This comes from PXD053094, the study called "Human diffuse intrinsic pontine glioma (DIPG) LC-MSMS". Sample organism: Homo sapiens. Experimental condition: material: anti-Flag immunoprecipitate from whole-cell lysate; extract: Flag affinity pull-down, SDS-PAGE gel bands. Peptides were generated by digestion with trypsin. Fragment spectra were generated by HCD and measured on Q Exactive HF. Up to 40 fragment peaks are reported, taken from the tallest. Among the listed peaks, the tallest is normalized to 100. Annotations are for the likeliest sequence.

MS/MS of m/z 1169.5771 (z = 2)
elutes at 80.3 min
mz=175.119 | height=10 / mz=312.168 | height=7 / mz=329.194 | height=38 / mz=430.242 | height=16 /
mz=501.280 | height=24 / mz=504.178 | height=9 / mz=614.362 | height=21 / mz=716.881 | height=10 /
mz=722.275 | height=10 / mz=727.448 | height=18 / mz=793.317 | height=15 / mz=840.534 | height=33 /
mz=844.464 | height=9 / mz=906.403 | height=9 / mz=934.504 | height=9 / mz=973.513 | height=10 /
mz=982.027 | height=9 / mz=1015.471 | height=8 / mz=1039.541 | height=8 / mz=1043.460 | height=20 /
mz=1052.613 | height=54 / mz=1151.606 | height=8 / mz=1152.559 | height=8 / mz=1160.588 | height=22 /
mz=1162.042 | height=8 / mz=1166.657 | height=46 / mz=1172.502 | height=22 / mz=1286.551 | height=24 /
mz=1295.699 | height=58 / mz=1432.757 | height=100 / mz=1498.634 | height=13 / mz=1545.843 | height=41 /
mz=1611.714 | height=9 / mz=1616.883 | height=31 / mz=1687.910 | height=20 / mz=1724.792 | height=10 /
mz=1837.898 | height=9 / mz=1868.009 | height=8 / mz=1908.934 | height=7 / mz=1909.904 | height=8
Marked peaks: 175.119 y1 +R, 329.194 y3 +PG, 430.242 y4 +T, 501.280 y5 +A, 614.362 y6 +I, 727.448 y7 +I, 840.534 y8 +I, 1052.613 y10 +PD, 1166.657 y11 +N, 1295.699 y12 +E, 1432.757 y13 +H, 716.881 y13^2, 1545.843 y14 +L, 1616.883 y15 +A, 1687.910 y16 +A, 844.464 y16^2, 982.027 y18^2 +QF, 1039.541 y19^2 +D, 504.178 b4, 722.275 b6 +FA, 793.317 b7 +A, 906.403 b8 +L, 1043.460 b9 +H, 1172.502 b10 +E, 1286.551 b11 +N, 1498.634 b13 +PD, 1611.714 b14 +I, 1724.792 b15 +I, 1837.898 b16 +I, 1908.934 b17 +A, 312.168 y3-NH3, 973.513 y18-NH3^2, 1015.471 a9, 1160.588 precursor-H2O^2
Shortlist:
1. MEDQFAALHENPDIIIATPGR 99%
PTMs: none
Error: -1.1 ppm
Intensity explained: 94%
Bonds covered: 17 of 20
Protein match: ATP-dependent RNA helicase DDX54 (DDX54, Q8TDD1)
Location: 206-226
Measured neutral mass: 2337.140 Da